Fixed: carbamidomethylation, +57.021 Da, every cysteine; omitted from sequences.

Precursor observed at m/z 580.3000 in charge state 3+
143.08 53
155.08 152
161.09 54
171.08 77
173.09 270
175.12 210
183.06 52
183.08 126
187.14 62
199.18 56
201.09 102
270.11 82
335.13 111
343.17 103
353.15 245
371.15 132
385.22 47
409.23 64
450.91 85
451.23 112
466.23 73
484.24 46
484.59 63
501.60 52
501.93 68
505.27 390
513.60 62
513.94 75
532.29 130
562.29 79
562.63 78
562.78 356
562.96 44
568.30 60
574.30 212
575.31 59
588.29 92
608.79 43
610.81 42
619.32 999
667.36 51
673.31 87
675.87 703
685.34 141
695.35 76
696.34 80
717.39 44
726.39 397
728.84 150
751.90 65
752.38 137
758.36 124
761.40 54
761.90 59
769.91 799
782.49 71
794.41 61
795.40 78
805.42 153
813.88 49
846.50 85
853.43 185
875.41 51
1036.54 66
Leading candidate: Q[+0.9840]ASTLIDRPAPHFER
Conf.: very high
Formula: C76H119N23O24; Calculated mass: 1737.8798 Da; Error: -1.0 ppm; Backbone bonds with an ion: 12 of 14; Source protein: Band 4.1-like protein 2 (EPB41L2, O43491); Residues: 527-541; Neutral mass: 1737.878 Da; Order not shown by the fragments: P9-A10, F13-E14
Fragment assignments: 173.09: a2 | 175.12: y1 | 183.08: b2-H2O | 201.09: b2 | 270.11: b3-H2O | 343.17: y5^2+ | 371.15: b4-H2O | 385.22: int(IDR) | 451.23: y3 | 484.24: b5-H2O | 484.59: y12^3+ | 505.27: y8^2+ | 513.60: y13^3+ | 513.94: y13^3+ iso1 | 562.78: y9^2+ | 574.30: precursor-H2O^3+ | 588.29: y4 | 610.81: y10-NH3^2+ | 619.32: y10^2+ | 667.36: y11-NH3^2+ | 675.87: y11^2+ | 685.34: y5 | 717.39: y12-H2O^2+ | 726.39: y12^2+ | 761.40: y13-NH3^2+ | 761.90: y13-NH3^2+ iso1 | 769.91: y13^2+ | 805.42: y14^2+ | 853.43: y7 | 1036.54: b10-H2O

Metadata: The sample originates from Homo sapiens. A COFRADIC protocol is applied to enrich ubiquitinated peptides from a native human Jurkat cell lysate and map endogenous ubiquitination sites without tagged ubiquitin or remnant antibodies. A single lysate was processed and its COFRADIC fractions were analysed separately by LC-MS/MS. Proteins were digested with trypsin. The fragmentation method was HCD.